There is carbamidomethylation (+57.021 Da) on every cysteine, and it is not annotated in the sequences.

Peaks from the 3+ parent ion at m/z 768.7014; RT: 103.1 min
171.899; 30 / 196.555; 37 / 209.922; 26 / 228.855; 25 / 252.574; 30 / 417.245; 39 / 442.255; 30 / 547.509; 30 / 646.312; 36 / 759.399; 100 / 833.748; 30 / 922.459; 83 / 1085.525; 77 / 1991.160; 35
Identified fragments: {"y3 +LER": 417.25, "y5 +ND": 646.31, "y6 +L": 759.40, "y7 +Y": 922.46, "y8 +Y": 1085.53}
Sequence: AREYQLNDSAAYYLNDLER [0.90]
PTMs: none; Elemental formula: C100H150N28O35; Bond coverage: 5 of 18; Protein: Guanine nucleotide-binding protein G(i) subunit alpha-2 (GNAI2, A0A671VXJ6); Residues whose order the peaks leave open: A1-A11, N15-D16, L17-R19

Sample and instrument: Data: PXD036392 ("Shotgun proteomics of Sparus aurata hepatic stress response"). Organism(s): Sparus aurata. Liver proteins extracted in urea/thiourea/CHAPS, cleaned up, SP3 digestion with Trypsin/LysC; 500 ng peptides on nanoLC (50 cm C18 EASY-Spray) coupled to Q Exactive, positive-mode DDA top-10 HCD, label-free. Conditions of this sample: material: liver; trial: overcrowding; time: 54 days. Enzyme used for proteolysis: trypsin. Recorded on Q Exactive.